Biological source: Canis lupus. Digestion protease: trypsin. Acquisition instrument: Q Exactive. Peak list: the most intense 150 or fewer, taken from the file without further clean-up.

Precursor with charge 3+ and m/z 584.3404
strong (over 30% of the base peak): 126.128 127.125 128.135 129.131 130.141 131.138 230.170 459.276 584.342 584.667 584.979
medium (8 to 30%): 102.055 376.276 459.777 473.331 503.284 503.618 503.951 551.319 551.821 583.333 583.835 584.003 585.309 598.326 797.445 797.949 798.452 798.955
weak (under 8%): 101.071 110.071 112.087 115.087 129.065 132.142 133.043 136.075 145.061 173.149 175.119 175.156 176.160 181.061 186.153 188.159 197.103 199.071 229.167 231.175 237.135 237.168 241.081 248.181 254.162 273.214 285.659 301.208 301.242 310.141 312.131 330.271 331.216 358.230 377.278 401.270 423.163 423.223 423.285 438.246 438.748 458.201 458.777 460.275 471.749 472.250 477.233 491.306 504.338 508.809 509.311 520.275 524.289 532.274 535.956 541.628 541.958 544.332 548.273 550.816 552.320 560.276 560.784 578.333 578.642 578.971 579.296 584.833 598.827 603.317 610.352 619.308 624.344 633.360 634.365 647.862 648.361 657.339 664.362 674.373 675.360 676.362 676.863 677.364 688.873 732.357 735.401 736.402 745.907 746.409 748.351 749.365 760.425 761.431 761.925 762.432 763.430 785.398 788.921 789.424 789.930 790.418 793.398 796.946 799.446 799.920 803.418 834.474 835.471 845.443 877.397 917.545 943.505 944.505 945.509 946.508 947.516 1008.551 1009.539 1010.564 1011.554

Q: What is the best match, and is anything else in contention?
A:
1. [TMT6plex]-TK[TMT6plex]NDVAC[Carbamidomethyl]QK[TMT6plex] [high]

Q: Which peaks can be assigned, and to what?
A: 101.071: immonium Q; 126.128: tag reporter; 127.125: tag reporter; 128.135: tag reporter; 129.131: tag reporter; 130.141: tag reporter; 131.138: tag reporter; 132.142: tag reporter+i; 133.043: immonium C(cam); 230.170: whole tag; 231.175: whole tag+i; 331.216: b1; 376.276: y1; 377.278: y1+i; 459.276: b4^2; 459.777: b4^2+i; 460.275: b4^2+2i; 504.338: y2; 508.809: b5^2; 509.311: b5^2+i; 532.274: y7^2; 544.332: b6^2; 578.333: parent-H2O^3; 584.342: parent^3; 624.344: b7^2; 664.362: y3; 735.401: y4; 736.402: y4+i; 834.474: y5; 835.471: y5+i; 917.545: b4

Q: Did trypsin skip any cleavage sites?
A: 1 missed: after K2.

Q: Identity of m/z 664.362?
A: m/z 664.362: y3, the last 3 residues (CQK), charge 1+.

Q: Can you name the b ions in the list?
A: b1, b4, b5, b6 and b7.